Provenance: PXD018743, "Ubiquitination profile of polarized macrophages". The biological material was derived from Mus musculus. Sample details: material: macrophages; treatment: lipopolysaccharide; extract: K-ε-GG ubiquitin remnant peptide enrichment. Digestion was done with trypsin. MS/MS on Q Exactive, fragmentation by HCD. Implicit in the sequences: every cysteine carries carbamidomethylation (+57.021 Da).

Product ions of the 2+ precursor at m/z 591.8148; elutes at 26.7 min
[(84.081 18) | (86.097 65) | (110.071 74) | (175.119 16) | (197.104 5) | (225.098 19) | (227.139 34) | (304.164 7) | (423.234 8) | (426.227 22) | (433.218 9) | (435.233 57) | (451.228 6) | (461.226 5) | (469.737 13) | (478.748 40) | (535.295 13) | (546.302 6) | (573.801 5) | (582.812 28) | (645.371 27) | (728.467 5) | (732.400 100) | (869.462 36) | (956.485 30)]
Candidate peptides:
- (ac)-ALSHSVK(gg)ER | 99%
Mods: acetylation on the N-terminus and a diglycine remnant of ubiquitin on K7 | Calculated mass: 1181.6153 Da | Precursor error: -0.2 ppm | Intensity explained: 95% | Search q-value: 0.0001 | Protein match: U7 snRNA-associated Sm-like protein LSm10 (Lsm10, Q8QZX5) | Order not shown by the fragments: none
Annotated peaks: 732.400: y5; 110.071: imm(H); 86.097: imm(L/I); 435.233: y6²⁺; 478.748: y7²⁺; 869.462: y6; 227.139: b2; 956.485: y7; 582.812: precursor-H2O²⁺; 645.371: y4; 426.227: y6-H2O²⁺; 225.098: int(SH); 175.119: y1; 535.295: y8²⁺; 469.737: y7-H2O²⁺; 433.218: b4-H2O; 423.234: a4; 304.164: y2; 451.228: b4; 546.302: y3; 197.104: int(SH-CO)